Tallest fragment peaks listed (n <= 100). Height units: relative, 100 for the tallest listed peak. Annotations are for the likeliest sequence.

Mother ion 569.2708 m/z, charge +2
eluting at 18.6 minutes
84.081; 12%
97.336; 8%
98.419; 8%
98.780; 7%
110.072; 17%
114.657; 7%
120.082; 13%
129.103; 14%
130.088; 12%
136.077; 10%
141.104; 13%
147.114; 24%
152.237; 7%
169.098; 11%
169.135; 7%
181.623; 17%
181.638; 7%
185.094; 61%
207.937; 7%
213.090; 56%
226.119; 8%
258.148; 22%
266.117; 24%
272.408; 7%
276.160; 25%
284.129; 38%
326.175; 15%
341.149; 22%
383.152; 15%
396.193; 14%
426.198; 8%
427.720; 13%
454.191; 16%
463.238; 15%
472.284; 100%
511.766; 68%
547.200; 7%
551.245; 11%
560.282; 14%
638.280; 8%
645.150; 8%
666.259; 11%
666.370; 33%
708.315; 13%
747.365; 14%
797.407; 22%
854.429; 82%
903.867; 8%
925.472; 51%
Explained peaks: y4 (472.284) | y8 (854.429) | y10^2+ (511.766) | a2 (185.094) | b2 (213.090) | y9 (925.472) | b3 (284.129) | y6 (666.370) | y2 (276.160) | y1 (147.114) | b3-H2O (266.117) | y7 (797.407) | y2-H2O (258.148) | b4 (341.149) | imm(H) (110.072) | y9^2+ (463.238) | internal-PVE (326.175) | prec-H2O^2+ (560.282) | y1-H2O (129.103) | y8^2+ (427.720) | internal-PA-CO (141.104) | imm(K-NH3) (84.081) | y1-NH3 (130.088) | internal-PAGMGH (551.245) | internal-PA (169.098)
Call: DPAGMGHPVEK
How sure: 99%
Mods: none | Molecular formula: C48H76N14O16S | Error: -1.2 ppm | Bonds covered: 8 of 10 | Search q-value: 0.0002 | Order not shown by the fragments: G6-H7, P8-V9

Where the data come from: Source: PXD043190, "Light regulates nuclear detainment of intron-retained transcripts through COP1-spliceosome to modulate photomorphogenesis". The sample comes from Arabidopsis thaliana. The sample: genotype: DCS3 overexpression (HA tag); treatment: immunoprecipitation bait DCS3 (HA tag). Proteins were cut into peptides with trypsin. MS/MS on Orbitrap Fusion, fragmentation by HCD.